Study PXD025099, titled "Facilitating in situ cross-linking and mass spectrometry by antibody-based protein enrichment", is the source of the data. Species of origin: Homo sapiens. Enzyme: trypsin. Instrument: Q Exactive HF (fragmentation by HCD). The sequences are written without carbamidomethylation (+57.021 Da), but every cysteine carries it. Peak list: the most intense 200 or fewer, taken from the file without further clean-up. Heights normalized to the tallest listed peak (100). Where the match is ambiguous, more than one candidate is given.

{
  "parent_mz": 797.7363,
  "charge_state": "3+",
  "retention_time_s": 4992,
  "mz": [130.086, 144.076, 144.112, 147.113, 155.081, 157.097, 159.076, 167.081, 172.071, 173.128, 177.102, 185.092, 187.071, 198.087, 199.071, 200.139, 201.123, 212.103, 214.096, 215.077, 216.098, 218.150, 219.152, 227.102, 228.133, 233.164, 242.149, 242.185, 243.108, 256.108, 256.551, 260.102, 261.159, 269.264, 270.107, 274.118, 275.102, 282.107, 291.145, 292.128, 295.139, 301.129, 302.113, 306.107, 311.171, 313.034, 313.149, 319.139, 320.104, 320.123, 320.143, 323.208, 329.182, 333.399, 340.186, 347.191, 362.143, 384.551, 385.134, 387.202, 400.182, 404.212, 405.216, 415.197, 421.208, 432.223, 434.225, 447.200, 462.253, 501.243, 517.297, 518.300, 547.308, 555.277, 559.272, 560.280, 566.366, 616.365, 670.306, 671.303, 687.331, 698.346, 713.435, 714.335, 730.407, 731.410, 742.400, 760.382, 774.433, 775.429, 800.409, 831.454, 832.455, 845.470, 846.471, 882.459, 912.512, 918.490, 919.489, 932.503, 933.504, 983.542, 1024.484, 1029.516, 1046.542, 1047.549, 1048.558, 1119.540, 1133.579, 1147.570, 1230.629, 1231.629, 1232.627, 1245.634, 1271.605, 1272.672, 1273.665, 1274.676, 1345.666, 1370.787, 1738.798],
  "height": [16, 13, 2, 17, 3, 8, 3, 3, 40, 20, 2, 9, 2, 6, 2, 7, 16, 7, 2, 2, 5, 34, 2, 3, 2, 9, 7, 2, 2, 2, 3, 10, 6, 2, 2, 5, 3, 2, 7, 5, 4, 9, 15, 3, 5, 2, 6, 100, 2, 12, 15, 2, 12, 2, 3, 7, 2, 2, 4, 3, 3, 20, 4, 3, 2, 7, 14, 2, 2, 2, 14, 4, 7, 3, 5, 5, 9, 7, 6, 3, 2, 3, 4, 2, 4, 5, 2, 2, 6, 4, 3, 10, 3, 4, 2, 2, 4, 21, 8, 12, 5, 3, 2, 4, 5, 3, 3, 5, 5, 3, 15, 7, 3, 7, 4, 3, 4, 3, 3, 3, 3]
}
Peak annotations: nothing assigned
Leading candidate: unknown
Neutral mass: 2390.187 Da